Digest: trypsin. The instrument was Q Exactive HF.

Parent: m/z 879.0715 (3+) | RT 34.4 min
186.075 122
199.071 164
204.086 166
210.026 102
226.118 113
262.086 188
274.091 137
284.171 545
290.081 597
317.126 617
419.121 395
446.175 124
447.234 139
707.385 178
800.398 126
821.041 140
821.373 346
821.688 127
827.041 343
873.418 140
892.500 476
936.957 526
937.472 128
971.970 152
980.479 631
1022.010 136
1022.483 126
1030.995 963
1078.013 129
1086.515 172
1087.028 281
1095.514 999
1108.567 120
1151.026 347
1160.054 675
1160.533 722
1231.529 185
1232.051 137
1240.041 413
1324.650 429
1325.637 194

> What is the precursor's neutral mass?
Applying (m/z − 1.00728) × 3 yields 2634.193 Da.

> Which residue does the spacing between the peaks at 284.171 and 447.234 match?
The gap equals 163.063 and corresponds to tyrosine (Y), which has a residue mass of 163.063.

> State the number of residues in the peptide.
23 residues in total.

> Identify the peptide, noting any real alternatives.
GVC[Carbamidomethyl]EETSGAYEKTDTDGKFLYHK
Estimated probability: 0.99

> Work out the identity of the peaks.
1095.514	y19++
1030.995	y18++
980.479	y17++
317.126	b3+
290.081	int. C[Carbamidomethyl]E
284.171	y2+
936.957	y16++
892.500	y7+
1324.650	y11+
1240.041	y21++
419.121	int. C[Carbamidomethyl]EE
1151.026	y20-H2O++
827.041	y21+++
262.086	int. C[Carbamidomethyl]E-CO
1231.529	y21-NH3++
707.385	y5+
1086.515	y19-H2O++
971.970	y17-NH3++
447.234	y3+
1022.483	y18-NH3++
446.175	b4+
1108.567	y9+